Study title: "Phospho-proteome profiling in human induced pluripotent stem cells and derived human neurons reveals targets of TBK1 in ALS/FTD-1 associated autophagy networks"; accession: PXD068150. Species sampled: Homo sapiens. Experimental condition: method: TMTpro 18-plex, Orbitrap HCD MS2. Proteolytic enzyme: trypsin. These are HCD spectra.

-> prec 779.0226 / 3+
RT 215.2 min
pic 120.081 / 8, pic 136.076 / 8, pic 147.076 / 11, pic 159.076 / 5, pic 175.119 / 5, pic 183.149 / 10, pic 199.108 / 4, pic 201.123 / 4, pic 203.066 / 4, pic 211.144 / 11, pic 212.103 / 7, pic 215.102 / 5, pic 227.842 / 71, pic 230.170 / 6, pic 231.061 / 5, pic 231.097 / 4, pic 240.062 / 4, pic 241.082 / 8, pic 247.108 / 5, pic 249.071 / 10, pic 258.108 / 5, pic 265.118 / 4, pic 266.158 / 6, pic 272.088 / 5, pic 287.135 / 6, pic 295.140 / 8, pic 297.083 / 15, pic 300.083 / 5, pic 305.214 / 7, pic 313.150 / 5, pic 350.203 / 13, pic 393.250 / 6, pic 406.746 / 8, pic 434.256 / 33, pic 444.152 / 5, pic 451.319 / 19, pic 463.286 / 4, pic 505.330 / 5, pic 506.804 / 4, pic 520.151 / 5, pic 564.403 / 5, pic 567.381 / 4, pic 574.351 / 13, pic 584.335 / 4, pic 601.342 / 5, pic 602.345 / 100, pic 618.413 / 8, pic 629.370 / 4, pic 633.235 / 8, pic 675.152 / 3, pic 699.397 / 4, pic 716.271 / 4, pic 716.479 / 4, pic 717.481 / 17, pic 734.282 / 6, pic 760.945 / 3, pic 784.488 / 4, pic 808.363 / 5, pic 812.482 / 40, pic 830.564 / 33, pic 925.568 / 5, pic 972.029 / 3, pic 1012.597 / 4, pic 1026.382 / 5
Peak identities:
249.071: y2 +DD
434.256: b1 +(tmtpro)-E
602.345: b3 +PA
699.397: b4 +P
812.482: b5 +L
925.568: b6 +L
1012.597: b7 +S
231.061: y2-H2O
520.151: y5-H3PO4
633.235: y6-H3PO4
734.282: y7-H3PO4
1026.382: y9-H3PO4
584.335: b3-H2O
574.351: a3
784.488: a5
287.135: SAQ internal
136.076: Y immonium
305.214: tag ion
Assignment: (tmtpro)-EPAPLLSAQYETLS(ph)DSDD
Est. probability: 0.60
Lower-ranked matches: (tmtpro)-EPAPLLSAQYETLSDS(ph)DD (0.35)
These differ only in where the modification sits.
Protein match: Nuclear receptor corepressor 1 (NCOR1, O75376); Precursor neutral mass: 2334.046 Da